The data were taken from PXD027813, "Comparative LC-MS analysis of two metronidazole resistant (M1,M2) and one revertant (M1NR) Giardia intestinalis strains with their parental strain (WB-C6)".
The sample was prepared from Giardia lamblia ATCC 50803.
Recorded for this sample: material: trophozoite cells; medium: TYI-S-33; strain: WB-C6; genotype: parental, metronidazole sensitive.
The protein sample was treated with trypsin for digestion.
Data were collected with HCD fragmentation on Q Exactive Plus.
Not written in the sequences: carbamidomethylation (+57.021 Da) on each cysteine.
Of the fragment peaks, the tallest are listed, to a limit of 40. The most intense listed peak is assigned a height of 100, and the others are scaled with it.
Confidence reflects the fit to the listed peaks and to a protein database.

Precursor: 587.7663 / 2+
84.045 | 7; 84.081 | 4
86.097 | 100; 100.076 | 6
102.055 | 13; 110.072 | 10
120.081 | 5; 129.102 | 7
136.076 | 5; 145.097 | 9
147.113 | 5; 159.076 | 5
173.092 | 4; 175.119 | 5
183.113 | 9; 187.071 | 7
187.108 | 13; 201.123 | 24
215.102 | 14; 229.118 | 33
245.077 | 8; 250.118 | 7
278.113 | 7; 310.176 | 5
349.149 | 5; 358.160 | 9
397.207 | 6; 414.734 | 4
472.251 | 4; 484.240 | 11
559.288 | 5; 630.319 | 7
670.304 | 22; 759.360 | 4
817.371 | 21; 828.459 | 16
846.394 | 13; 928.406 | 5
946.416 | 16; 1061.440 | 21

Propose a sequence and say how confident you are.
IDEFGESSYK 99%

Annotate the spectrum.
84.045 = immonium E-18, 84.081 = immonium K-17, 86.097 = immonium L/I, 102.055 = immonium E, 120.081 = immonium F, 129.102 = y1-18, 136.076 = immonium Y, 147.113 = y1, 159.076 = internal GE-28, 187.071 = internal GE, 201.123 = a2, 229.118 = b2, 245.077 = internal DE, 310.176 = y2, 358.160 = b3, 397.207 = y3, 484.240 = y4, 670.304 = y6, 817.371 = y7, 928.406 = y8-18, 946.416 = y8, 1061.440 = y9

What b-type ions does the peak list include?
b2 and b3.